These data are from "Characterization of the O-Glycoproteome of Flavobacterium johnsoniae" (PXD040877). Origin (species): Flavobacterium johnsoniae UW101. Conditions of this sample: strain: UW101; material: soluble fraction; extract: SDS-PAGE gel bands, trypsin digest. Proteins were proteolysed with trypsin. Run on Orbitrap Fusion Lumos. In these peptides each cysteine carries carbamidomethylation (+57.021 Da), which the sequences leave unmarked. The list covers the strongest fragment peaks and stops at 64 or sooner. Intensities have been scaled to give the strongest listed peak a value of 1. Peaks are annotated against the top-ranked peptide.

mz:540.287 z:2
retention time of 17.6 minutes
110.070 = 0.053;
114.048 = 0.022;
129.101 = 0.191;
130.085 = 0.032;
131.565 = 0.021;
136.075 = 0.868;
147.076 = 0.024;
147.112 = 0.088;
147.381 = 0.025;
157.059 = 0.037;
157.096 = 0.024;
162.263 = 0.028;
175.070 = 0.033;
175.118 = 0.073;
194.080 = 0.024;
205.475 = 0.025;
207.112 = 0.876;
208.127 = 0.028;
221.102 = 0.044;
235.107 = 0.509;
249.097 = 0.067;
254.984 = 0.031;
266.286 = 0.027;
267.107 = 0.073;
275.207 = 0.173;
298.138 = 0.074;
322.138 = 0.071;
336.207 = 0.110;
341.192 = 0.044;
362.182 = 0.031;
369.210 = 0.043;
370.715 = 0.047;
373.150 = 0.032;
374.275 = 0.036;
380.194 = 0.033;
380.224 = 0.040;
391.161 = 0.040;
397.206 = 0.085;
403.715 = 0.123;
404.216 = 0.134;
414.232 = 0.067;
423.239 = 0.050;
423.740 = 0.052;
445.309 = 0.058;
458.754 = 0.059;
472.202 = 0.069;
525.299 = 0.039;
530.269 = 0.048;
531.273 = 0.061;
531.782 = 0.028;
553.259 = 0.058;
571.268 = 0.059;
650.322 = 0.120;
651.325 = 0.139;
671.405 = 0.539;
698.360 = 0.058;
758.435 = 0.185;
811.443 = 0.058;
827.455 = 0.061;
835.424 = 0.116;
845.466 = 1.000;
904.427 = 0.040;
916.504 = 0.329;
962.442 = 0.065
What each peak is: 147.112: y1+; 275.207: y2+; 374.275: y3+; 445.309: y4+; 671.405: y6+; 336.207: y6++; 758.435: y7+; 845.466: y8+; 423.239: y8++; 916.504: y9+; 458.754: y9++; 235.107: b2+; 322.138: b3+; 129.101: y1-H2O+; 130.085: y1-NH3+; 370.715: y7-H2O++; 827.455: y8-H2O+; 414.232: y8-H2O++; 391.161: b4-H2O+; 207.112: a2+; 147.076: int SS-CO; 157.059: int SS-H2O; 175.070: int SS; 298.138: int PEA; 397.206: int PEAV; 525.299: int PEAVK; 136.075: imm Y; 423.740: y8++ isotope
Best match: YASSPEAVKK
P(correct): 0.99
Elemental formula: C48H78N12O16; Calculated monoisotopic mass: 1078.5659 Da; Matched intensity: 74%; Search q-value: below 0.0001; Precursor neutral mass: 1078.559 Da; Residues the ladder does not order: P5-E6